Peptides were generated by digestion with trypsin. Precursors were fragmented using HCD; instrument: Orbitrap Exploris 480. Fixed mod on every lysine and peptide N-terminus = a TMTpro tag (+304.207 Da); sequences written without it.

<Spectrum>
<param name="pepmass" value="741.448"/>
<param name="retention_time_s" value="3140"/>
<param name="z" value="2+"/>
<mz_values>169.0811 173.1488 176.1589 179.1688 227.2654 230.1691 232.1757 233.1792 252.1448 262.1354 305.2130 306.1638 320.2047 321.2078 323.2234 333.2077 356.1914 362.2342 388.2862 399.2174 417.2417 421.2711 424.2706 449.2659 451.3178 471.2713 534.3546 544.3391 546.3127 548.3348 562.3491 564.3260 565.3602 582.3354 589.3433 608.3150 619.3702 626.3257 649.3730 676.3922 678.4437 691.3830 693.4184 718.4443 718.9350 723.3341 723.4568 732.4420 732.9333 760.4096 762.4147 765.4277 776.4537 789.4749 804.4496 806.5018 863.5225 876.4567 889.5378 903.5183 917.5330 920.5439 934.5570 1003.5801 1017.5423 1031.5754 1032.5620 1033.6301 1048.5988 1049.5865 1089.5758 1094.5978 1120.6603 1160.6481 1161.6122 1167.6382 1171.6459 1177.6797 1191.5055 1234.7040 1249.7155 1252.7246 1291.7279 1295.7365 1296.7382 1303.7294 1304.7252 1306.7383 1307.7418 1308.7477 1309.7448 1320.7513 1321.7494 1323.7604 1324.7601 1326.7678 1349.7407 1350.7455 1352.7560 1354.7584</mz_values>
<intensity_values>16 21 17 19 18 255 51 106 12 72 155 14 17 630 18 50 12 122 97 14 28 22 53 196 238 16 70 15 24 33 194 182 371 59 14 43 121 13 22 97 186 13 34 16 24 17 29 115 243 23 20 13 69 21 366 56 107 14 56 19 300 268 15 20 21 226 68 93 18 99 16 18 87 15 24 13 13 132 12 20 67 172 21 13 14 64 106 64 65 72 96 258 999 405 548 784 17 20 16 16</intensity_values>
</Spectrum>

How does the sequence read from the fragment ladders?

Precursor neutral mass is 1480.881 Da (m/z 741.448, charge state 2+).

With water plus a proton (19.018) as the starting point, the y ladder from the C-terminus reads:
y1 451.3178: +432.3000 = K(+304.21)
y2 565.3602: +114.0424 = N
y3 678.4437: +113.0835 = L/I
y4 806.5018: +128.0581 = Q
y5 863.5225: +57.0207 = G
y6 920.5439: +57.0214 = G
y7 1033.6301: +113.0862 = L/I
y8 1120.6603: +87.0302 = S
What remains between the final y ion and the whole peptide (MH+)? 361.23 = G with the terminal +304.21

b ions read from the N-terminal end; the starting point is a proton (1.007):
b1 362.2342: +361.2269 = G with the terminal +304.21
b2 449.2659: +87.0317 = S
b3 562.3491: +113.0832 = L/I
b4 619.3702: +57.0211 = G
b5 676.3922: +57.0220 = G
b6 804.4496: +128.0574 = Q
b7 917.5330: +113.0834 = L/I
b8 1031.5754: +114.0424 = N
MH+ minus water minus the last b ion: 432.30 = K(+304.21)

The matching peptide is GSLGGQINK; 1480.886 Da is its calculated mass. Note that the steps do not separate L from I.

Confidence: firm
Peaks accounted for:
  451.3178 y1+
  565.3602 y2+
  678.4437 y3+
  806.5018 y4+
  863.5225 y5+
  920.5439 y6+
  1033.6301 y7+
  1120.6603 y8+
  362.2342 b1+
  449.2659 b2+
  562.3491 b3+
  619.3702 b4+
  676.3922 b5+
  804.4496 b6+
  917.5330 b7+
  1031.5754 b8+
  548.3348 y2-NH3+
  789.4749 y4-NH3+
  903.5183 y6-NH3+
  544.3391 b3-H2O+
  421.2711 a2+
  534.3546 a3+
  776.4537 a6+
  889.5378 a7+
  1003.5801 a8+
  732.4420 precursor-H2O++
  732.9333 precursor-NH3++
  356.1914 int(QIN)
  305.2130 whole tag